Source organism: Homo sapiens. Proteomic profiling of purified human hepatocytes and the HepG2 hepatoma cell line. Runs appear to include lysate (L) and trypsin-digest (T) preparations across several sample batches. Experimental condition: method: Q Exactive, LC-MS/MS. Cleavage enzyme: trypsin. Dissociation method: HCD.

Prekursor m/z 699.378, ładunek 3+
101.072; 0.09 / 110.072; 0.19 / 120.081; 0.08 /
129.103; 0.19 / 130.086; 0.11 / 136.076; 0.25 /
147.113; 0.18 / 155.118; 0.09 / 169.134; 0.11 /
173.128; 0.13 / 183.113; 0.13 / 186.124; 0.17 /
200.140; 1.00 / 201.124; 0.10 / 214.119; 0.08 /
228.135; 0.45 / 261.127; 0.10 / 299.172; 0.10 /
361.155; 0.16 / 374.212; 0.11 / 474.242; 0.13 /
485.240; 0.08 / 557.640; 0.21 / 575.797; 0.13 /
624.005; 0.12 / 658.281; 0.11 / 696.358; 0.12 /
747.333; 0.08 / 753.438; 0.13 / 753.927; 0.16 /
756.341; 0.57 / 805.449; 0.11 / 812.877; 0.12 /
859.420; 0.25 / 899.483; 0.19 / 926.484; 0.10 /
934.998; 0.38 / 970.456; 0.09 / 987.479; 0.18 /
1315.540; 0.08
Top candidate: NIAYEHILSHLHEVRHK
Posterior probability: 0.90
Mods: none
Molecular formula: C94H146N30O25
Calculated monoisotopic mass: 2095.1075 Da
Explained intensity: 52%
Backbone bonds with an ion: 5 of 16
Source protein: Carbonic anhydrase 14 (CA14, Q9ULX7)
Protein's organism: Homo sapiens
Measured neutral mass: 2095.112 Da
Peak annotations:
* 200.14 = a2+
* 228.14 = b2+
* 935.00 = y15++
* 136.08 = imm. Y
* 129.10 = y1-H2O+
* 899.48 = y14++
* 110.07 = imm. H
* 147.11 = y1+
* 173.13 = LS-CO internal
* 753.44 = y12++
* 183.11 = LS-H2O internal
* 805.45 = y6+
* 130.09 = y1-NH3+
* 299.17 = b3+
* 926.48 = y15-NH3++
* 201.12 = LS internal